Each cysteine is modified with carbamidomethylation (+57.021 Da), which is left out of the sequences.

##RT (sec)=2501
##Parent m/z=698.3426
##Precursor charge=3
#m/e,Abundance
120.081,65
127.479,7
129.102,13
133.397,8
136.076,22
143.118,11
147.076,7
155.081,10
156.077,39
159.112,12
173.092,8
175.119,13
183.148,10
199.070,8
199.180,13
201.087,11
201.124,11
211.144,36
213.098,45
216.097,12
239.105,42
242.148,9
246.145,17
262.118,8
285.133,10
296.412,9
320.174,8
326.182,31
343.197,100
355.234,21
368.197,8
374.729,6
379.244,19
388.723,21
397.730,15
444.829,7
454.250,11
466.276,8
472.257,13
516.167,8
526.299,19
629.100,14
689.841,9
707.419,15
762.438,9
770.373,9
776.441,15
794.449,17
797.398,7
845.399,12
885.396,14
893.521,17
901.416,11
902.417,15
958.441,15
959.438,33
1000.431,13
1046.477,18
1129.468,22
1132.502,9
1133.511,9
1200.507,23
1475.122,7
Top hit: KHISQISVAEDDDESLLGH
Estimated confidence: confident
Molecular formula: C88H141N25O34
Precursor mass error: -0.6 ppm
Bond coverage: 13 of 18
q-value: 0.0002
Protein match: Adenosine 5'-monophosphoramidase HINT1 (HINT1, P49773)
Protein's organism: Homo sapiens
Peptide ends: one end was not made by the enzyme
Residues whose order the peaks leave open: K1-I3, Q5-I6, D13-E14, S15-L16
What each peak is: 156.077 y1; 213.098 y2; 326.182 y3; 379.244 b3; 388.723 b7-H2O²⁺; 397.730 b7²⁺; 466.276 b4; 526.299 y5; 707.419 b6; 770.373 y7; 776.441 b7-H2O; 794.449 b7; 885.396 y8; 893.521 b8; 1000.431 y9; 1129.468 y10; 1200.507 y11

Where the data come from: The specimen is from Homo sapiens. Recorded for this sample: strain: SMS-CTR; material: rhabdomyosarcoma cell line; genotype: HRAS Q61K mutant; extract: multiplexed kinase inhibitor bead enrichment. The peptides result from digestion with trypsin. Recorded with HCD fragmentation (instrument: Q Exactive HF).